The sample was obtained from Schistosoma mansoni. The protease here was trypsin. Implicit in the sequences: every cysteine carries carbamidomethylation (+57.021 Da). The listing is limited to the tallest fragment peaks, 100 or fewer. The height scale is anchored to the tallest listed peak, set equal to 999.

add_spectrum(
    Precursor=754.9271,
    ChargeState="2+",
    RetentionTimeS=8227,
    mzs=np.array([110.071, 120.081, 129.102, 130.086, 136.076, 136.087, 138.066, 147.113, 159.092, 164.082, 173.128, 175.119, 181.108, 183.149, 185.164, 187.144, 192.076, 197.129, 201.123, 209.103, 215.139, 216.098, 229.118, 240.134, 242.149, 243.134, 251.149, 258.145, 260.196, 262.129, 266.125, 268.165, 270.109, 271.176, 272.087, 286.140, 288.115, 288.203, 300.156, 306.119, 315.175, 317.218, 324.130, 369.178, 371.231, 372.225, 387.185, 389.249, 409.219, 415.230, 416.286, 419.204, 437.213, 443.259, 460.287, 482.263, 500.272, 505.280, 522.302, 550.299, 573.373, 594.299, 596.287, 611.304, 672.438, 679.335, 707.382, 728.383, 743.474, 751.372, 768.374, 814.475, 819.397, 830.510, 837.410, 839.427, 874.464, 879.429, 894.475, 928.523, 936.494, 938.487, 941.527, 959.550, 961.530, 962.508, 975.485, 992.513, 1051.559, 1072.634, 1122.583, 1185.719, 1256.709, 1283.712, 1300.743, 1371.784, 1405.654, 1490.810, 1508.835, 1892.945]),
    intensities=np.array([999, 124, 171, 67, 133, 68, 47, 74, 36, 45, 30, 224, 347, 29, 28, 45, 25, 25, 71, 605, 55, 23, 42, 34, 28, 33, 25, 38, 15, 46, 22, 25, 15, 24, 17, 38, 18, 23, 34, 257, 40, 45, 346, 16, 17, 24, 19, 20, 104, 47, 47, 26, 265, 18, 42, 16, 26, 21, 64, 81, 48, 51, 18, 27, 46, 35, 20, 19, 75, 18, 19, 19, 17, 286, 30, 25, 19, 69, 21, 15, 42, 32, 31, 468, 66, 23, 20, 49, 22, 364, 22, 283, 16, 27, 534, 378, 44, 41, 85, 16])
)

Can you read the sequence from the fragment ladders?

A neutral mass of 1507.840 Da follows from the precursor at m/z 754.9271 with charge 2+.

y-ion series, C-terminus onward, starting at 19.018 (water plus a proton):
y1 175.119: +156.101 = R
y2 288.203: +113.084 = L/I
y3 389.249: +101.046 = T
y4 460.287: +71.038 = A
y5 573.373: +113.086 = L/I
y6 672.438: +99.065 = V
y7 743.474: +71.036 = A
y8 830.510: +87.036 = S
y9 959.550: +129.040 = E
y10 1072.634: +113.084 = L/I
y11 1185.719: +113.085 = L/I
y12 1300.743: +115.024 = D
y13 1371.784: +71.041 = A
What remains between the final y ion and the whole peptide (MH+)? 137.06 = H

For the b series, read from the N-terminus and start from a proton (1.007):
b2 209.103: +208.096 = possibly A + H
b3 324.130: +115.027 = D
b4 437.213: +113.083 = L/I
b5 550.299: +113.086 = L/I
b6 679.335: +129.036 = E
b8 837.410: +158.075 = possibly A + S, or G + T

It matches HADLIESAVLATIR, which is 1507.836 Da by calculation. The ladders do not distinguish L from I.

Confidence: secure
Fragment annotation:
ion	m/z
immonium H	110.071
y1	175.119
a2	181.108
int. TI-CO	187.144
int. TI-H2O	197.129
int. DL-CO	201.123
b2	209.103
int. TI	215.139
int. DL	229.118
int. SAV-H2O	240.134
int. IE	243.134
int. SAV	258.145
y2-NH3	271.176
y2	288.203
int. ADL	300.156
b3-H2O	306.119
b3	324.130
int. SAVL	371.231
y3-NH3	372.225
int. ESAV	387.185
y3	389.249
a4	409.219
b8(2+)	419.204
b4	437.213
y4-NH3	443.259
y4	460.287
a5	522.302
b5	550.299
y5	573.373
y6	672.438
b6	679.335
y7	743.474
b8-H2O	819.397
y8	830.510
b8	837.410
y9	959.550
y10	1072.634
y11	1185.719
y12-NH3	1283.712
y12	1300.743
y13	1371.784
precursor	1508.835